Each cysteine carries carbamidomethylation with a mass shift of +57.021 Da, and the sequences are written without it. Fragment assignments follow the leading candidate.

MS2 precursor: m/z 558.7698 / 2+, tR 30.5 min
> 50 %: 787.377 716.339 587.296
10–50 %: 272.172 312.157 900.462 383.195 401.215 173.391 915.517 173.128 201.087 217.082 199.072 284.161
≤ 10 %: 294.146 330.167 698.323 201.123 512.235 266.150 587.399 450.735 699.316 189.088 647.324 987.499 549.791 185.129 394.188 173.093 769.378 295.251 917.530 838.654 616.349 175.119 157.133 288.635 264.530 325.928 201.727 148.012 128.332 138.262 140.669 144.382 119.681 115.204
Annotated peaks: y1 175.119 | y2 272.172 | y3 401.215 | y4 587.296 | y6 787.377 | y6++ 394.188 | y7 900.462 | y7++ 450.735 | y8 987.499 | b2 217.082 | b3 330.167 | b6 716.339 | y5-NH3 699.316 | b2-H2O 199.072 | b3-H2O 312.157 | b4-H2O 383.195 | b5-H2O 512.235 | b6-H2O 698.323 | a2 189.088 | internal IA-CO 157.133 | internal AQ[Deamidated]-CO 173.093 | internal SI-CO 173.128 | internal IA 185.129 | internal AQ[Deamidated] 201.087 | internal SI 201.123
Ranked matches:
1. ESIAQ[Deamidated]WEPR [0.99]
Mods: deamidation on Q5
Elemental formula: C49H73N13O17
Calculated mass: 1115.5247 Da
Precursor mass error: +0.3 ppm
Matched intensity: 82%
Bond coverage: 7 of 8
Protein match: 25-like lysozyme (FEAC_09180, A0A0D8FVT8)
Taxon: Ferrimicrobium acidiphilum
Precursor neutral mass: 1115.525 Da

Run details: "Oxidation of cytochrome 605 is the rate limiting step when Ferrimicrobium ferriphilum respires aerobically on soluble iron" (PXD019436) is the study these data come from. This one is from Ferrimicrobium acidiphilum DSM 19497. Experimental condition: run type: fraction series; strain: DSM 19497; material: cells; fraction: basic reverse phase fraction 04. Peptides were generated by digestion with trypsin. Measured on Orbitrap Fusion (HCD).